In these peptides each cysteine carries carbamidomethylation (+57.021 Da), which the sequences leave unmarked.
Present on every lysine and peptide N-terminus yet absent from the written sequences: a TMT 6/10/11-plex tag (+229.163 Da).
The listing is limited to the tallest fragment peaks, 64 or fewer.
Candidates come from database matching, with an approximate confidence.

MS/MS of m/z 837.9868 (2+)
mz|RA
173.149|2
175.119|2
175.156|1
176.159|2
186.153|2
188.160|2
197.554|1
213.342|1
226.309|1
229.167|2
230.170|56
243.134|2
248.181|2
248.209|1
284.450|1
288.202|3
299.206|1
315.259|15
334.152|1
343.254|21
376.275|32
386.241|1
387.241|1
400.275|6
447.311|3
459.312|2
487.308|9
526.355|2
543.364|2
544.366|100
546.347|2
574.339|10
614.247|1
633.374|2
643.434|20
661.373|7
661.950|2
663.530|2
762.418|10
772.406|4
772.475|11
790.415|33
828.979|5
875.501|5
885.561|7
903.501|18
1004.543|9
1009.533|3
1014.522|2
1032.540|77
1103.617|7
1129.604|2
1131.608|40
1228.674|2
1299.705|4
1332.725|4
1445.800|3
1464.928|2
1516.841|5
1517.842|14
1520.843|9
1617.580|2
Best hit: LGSSSEIEVPAK (confidence 0.99)
Modified residues: only the fixed ones
Elemental formula: C68[13C]8H129N15[15N]2O24
Error: -0.9 ppm
Cleavages seen: 11 of 11
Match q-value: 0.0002
Organism: Homo sapiens
Observed mass: 1673.959 Da
Order not fixed by the main ion series: none
Matched peaks: y1 376.275; y2 447.311; y3 544.366; y4 643.434; y5 772.475; y6 885.561; y11 1332.725; b1 343.254; b2 400.275; b3 487.308; b4 574.339; b5 661.373; b6 790.415; b7 903.501; b8 1032.540; b9 1131.608; b11 1299.705; y3-H2O 526.355; b6-H2O 772.406; b8-H2O 1014.522; a1 315.259; a3 459.312; a4 546.347; a5 633.374; a6 762.418; a7 875.501; a8 1004.543; a9 1103.617; p-H2O++ 828.979; EI internal 243.134; cleaved tag 230.170

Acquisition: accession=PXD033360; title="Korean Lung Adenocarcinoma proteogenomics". Organism of origin: Homo sapiens. Sample details: material: lung tissue; clinical group: never-smoker lung adenocarcinoma without EGFR or ALK alteration; extract: tryptic peptides, high-pH reversed-phase fraction, global proteome; fraction: 16. The digesting enzyme was trypsin. Instrument: Q Exactive (fragmentation by HCD).